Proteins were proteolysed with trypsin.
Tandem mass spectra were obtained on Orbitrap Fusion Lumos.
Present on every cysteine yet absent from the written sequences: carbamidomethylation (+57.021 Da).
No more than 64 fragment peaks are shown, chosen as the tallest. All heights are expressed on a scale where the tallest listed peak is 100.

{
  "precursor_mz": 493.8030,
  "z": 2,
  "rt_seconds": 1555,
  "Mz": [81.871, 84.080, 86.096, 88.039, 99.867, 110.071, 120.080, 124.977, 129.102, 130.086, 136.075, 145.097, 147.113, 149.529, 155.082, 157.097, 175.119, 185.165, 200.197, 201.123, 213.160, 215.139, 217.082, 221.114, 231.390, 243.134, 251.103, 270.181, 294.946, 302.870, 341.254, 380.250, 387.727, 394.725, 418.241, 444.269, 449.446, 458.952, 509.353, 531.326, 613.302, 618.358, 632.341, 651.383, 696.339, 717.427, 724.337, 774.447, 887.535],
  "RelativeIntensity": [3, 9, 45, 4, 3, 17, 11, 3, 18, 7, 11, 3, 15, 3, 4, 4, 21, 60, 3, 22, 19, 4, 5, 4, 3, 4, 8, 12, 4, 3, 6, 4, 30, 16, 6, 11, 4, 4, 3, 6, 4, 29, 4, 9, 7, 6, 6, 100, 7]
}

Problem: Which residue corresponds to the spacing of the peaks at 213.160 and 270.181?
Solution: For a gap of 57.021, the match is glycine (G), with residue mass 57.021.

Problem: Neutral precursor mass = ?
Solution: With 1.00728 as the proton mass, (m/z − 1.00728) × 2 = 985.591 Da.

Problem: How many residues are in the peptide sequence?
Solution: Residues: 9.

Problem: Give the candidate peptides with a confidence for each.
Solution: VIGVSLKDR - very high

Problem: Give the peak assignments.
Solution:
774.447	y(7)+
185.165	a(2)+
86.096	immonium L/I
387.727	y(7)++
618.358	y(5)+
201.123	internal-SL
175.119	y(1)+
213.160	b(2)+
129.102	internal-GV-CO
270.181	b(3)+
444.269	y(8)++
84.080	immonium K-NH3
887.535	y(8)+
717.427	y(6)+
418.241	y(3)+
531.326	y(4)+
88.039	immonium D
157.097	internal-GV

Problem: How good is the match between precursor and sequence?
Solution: That is an error of -0.6 ppm, since the calculated m/z is 493.8033.

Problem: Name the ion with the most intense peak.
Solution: The peak at m/z 774.447 belongs to y(7)+, i.e. the last 7 residues (GVSLKDR), charge 1+.

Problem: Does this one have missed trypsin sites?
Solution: 1 found, after K7.

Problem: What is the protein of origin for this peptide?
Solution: Alkaline phosphatase family protein (CTI16_11080, A0AAJ3V8Y9), residues 148 to 156 (other genes whose proteins hold it: 13).